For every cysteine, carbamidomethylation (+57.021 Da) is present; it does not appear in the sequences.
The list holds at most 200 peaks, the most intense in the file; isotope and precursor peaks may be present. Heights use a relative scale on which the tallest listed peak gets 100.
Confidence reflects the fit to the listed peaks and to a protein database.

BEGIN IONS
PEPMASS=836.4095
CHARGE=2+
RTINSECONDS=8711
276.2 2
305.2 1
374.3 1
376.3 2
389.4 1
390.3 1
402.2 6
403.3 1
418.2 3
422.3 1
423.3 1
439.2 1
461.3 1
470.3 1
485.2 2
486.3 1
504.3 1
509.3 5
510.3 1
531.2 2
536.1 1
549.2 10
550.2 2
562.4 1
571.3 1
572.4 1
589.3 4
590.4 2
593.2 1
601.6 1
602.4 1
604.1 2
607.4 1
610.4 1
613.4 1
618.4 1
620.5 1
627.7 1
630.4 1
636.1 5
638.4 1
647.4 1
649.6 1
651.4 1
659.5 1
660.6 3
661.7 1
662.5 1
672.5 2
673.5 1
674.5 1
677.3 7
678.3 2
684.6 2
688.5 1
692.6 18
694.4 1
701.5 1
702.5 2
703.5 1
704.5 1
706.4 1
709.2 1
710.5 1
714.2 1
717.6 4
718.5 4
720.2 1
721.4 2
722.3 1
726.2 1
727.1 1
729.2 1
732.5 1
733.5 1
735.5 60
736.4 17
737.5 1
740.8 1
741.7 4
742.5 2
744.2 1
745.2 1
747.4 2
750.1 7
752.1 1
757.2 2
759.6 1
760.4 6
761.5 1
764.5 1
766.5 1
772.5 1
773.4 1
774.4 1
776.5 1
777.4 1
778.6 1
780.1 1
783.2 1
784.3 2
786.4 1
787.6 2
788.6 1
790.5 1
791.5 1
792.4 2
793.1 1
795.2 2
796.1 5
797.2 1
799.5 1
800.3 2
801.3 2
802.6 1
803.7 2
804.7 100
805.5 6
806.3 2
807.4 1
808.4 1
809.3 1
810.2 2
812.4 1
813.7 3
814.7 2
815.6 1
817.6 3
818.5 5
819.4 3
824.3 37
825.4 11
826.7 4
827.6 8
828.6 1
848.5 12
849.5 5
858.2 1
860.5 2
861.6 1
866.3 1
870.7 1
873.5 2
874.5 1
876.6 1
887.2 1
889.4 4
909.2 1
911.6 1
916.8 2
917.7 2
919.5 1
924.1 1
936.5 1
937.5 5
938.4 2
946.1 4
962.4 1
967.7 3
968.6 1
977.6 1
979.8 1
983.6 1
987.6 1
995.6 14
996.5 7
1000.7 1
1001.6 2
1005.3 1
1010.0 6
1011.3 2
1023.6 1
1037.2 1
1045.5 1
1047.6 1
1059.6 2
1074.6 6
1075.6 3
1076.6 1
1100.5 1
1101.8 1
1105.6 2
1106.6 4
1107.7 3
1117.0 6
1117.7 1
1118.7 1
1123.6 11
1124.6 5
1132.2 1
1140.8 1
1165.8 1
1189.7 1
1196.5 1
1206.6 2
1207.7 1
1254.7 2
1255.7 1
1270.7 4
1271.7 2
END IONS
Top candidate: [+42.0106]-MDLM[+15.9949]QFLPESFKK (confidence 98%)
Modified residues: acetylation on the N-terminus and oxidation on M4 | Elemental formula: C76H118N16O22S2 | Calculated mass: 1670.8048 Da | Intensity explained: 39% | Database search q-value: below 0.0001 | Protein's organism: Magallana gigas | Order taken from the database: M1-D2, P8-E9, S10-K13
Annotated peaks: b3 = 402.2 | b3 13C = 403.3 | y4 = 509.3 | y4 13C = 510.3 | b4 = 549.2 | b4 13C = 550.2 | b5 = 677.3 | b5 13C = 678.3 | y11²⁺ = 692.6 | y6 = 735.5 | y6 13C = 736.4 | b6 = 824.3 | b6 13C = 825.4 | y7 = 848.5 | y7 13C = 849.5 | b7 = 937.5 | b7 13C = 938.4 | y8 = 995.6 | y8 13C = 996.5 | y9-NH3 = 1106.6 | y9-NH3 13C = 1107.7 | y9 = 1123.6 | y9 13C = 1124.6 | y10 = 1270.7 | y10 13C = 1271.7

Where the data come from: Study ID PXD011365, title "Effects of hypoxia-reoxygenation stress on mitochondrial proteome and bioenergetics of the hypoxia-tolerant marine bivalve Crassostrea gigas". Sample from Magallana gigas. Sample conditions: material: gill mitochondria; extract: phosphoprotein-enriched mitochondrial proteins. Protein cleavage by trypsin. Fragmentation: CID. Low-resolution MS/MS; allow 0.5 m/z on fragment masses.